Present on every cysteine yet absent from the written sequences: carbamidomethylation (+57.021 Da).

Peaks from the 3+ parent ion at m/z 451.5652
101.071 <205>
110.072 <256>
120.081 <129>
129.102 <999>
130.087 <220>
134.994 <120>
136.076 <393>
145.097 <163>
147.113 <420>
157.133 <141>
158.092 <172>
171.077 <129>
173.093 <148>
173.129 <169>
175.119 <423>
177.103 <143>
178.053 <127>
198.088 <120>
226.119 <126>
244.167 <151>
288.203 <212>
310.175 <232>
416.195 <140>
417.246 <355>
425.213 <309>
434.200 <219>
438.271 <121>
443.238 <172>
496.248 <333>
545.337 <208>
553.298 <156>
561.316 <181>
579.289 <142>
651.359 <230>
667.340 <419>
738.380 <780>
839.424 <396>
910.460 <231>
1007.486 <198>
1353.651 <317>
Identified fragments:
- 147.113: y1
- 310.175: y2
- 438.271: y3
- 553.298: y4
- 667.340: y5
- 738.380: y6
- 839.424: y7
- 910.460: y8
- 129.102: y1-H2O
- 130.087: y1-NH3
- 1007.486: y9-NH3
- 198.088: b2-H2O
- 425.213: b4-H2O
- 496.248: b5-H2O
- 101.071: a1
- 145.097: int(AT-CO)
- 173.093: int(AT)
- 136.076: imm. Y
Call: QSLNATANDKYK (prob. 0.99)
Formula: C57H93N17O21
Calculated mass: 1351.6732 Da
Precursor error: +0.4 ppm
Protein: Dihydrolipoyllysine-residue acetyltransferase component of pyruvate dehydrogenase complex, mitochondrial (LAT1, P12695)
Taxon: Saccharomyces cerevisiae
Measured neutral mass: 1351.674 Da
Residues whose order the peaks leave open: Q1-N4

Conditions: The study's record names Chlamydomonas reinhardtii and Saccharomyces cerevisiae. Experimental condition: material: cell lysate; medium: full medium with 2% glucose; extract: GFP-Trap co-immunoprecipitation, on-bead tryptic digest. The sample was digested using trypsin. MS used: Q Exactive HF. Note that fragments of known charge are reported as if singly charged.